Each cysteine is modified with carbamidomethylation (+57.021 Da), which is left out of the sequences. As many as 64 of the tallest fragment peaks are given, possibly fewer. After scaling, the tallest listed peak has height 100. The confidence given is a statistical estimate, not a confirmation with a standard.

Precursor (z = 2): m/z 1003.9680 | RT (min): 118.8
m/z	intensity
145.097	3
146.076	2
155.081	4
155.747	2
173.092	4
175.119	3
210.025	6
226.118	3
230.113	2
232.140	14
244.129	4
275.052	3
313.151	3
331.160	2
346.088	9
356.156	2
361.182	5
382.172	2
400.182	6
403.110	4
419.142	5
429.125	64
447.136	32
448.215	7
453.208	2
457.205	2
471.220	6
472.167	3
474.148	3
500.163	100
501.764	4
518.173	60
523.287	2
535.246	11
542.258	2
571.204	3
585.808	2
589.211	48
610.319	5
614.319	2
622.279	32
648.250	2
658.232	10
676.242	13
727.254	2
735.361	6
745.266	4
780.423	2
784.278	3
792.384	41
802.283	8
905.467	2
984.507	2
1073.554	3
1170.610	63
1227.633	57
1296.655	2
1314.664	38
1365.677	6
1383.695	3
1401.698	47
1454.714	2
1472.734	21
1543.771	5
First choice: CMATAASSGPAPIGLSSSEGR
Confidence: 99%
Mods: only the fixed ones | Formula: C80H135N25O31S2 | Bonds covered: 17 of 20 | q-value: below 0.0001 | From protein: Uncharacterized protein (LtaPh_2409400, A0A640KIQ3) | Protein's organism: Leishmania tarentolae | Observed mass: 2005.921 Da | Stretches of unproven order: C1-T4
Matched peaks:
int AT-CO: 145.10
int GP: 155.08
int AT: 173.09
y1+: 175.12
int GPA: 226.12
int AAS: 230.11
y2+: 232.14
int ATA: 244.13
int SGPA: 313.15
int TAAS: 331.16
y3+: 361.18
y4+: 448.22
y10++: 501.76
y5+: 535.25
y12++: 585.81
y13++: 614.32
y6+: 622.28
y7+: 735.36
y8+: 792.38
y9+: 905.47
y10-H2O+: 984.51
y11+: 1073.55
y12+: 1170.61
y13+: 1227.63
y14-H2O+: 1296.66
y14+: 1314.66
y15-H2O+: 1383.70
y15+: 1401.70
y16-H2O+: 1454.71
y16+: 1472.73
y17+: 1543.77

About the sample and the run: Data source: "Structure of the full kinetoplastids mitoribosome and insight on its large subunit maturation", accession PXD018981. Species in the dataset: Leishmania tarentolae and Trypanosoma cruzi cruzi. The digest was prepared with trypsin. Setup: Q Exactive, HCD.